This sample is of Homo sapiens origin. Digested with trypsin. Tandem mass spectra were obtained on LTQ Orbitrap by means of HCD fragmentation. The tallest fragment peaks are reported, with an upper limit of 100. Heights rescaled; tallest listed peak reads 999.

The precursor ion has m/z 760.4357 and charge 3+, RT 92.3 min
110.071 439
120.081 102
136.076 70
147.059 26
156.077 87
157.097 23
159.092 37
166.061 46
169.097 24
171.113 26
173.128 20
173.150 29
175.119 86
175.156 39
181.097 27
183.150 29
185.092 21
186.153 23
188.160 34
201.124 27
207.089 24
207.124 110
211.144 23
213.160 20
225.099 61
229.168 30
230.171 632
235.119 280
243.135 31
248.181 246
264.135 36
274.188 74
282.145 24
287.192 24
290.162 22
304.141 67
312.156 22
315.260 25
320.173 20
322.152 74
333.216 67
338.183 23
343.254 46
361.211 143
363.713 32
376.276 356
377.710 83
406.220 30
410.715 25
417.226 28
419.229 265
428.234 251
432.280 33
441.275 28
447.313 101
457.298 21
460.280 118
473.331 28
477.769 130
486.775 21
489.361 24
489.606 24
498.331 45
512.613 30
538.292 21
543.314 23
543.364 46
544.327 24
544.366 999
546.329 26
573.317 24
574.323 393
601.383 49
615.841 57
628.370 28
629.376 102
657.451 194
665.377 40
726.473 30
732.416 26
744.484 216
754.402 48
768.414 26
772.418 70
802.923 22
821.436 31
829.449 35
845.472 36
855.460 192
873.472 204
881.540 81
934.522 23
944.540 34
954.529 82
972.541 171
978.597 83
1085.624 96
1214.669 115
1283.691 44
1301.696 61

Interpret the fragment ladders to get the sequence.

Given a precursor m/z of 760.4357 and a charge of 3+, the neutral mass equals 2278.285 Da.

From the C-terminus, the y series, with water plus one proton (19.018) as its origin:
y1 376.276: +357.258 = K(+229.16)
y2 447.313: +71.037 = A
y3 544.366: +97.053 = P
y4 657.451: +113.085 = L/I
y5 744.484: +87.033 = S
y6 881.540: +137.056 = H
y7 978.597: +97.057 = P
Interval from the last y ion to the full peptide (MH+): 1300.70 = residues not identified by this step

b ladder, read from the N-terminal end, beginning with a proton (1.007):
b1 361.211: +360.204 = M with the terminal +229.16
b2 460.280: +99.069 = V
b3 574.323: +114.043 = N
b5 772.418: +198.095 = a gap that could be P + T
b6 873.472: +101.054 = T
b7 972.541: +99.069 = V
b8 1085.624: +113.083 = L/I
b9 1214.669: +129.045 = E
b10 1301.696: +87.027 = S

Combined: [+229.1629]-MVN<gap 198.095>TVLESPHSLPAK[+229.1629]. These steps give only the mass of each gap. Mass does not tell L from I, so L stands for either.

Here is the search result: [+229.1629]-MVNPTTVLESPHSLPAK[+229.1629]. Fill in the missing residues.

198.095 = PT (calculated 198.100)
Whole peptide: calculated 2278.276 Da, measured 2278.285.

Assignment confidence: 99%
What each peak is: 544.366 (y3), 230.171 (tag ion), 110.071 (immonium H), 574.323 (b3), 376.276 (y1), 235.119 (int PH), 744.484 (y5), 873.472 (b6), 657.451 (y4), 855.460 (b6-18), 972.541 (b7), 361.211 (b1), 460.280 (b2), 1214.669 (b9), 207.124 (int PH-28), 447.313 (y2), 1085.624 (b8), 978.597 (y7), 954.529 (b7-18), 881.540 (y6), 322.152 (int SPH), 772.418 (b5), 304.141 (int SPH-18), 333.216 (a1), 1301.696 (b10), 225.099 (int HS), 1283.691 (b10-18), 845.472 (a6), 944.540 (a7), 243.135 (int LE), 726.473 (y5-18), 183.150 (int LP-28), 441.275 (y6^2+), 201.124 (int TV), 546.329 (a3), 768.414 (b12^2+), 207.089 (int HS-18), 169.097 (int PA), 157.097 (int SP-28), 338.183 (int HSL), 211.144 (int LP), 802.923 (b13-18^2+), 185.092 (int SP), 320.173 (int HSL-18), 173.128 (int TV-28), 213.160 (int VL)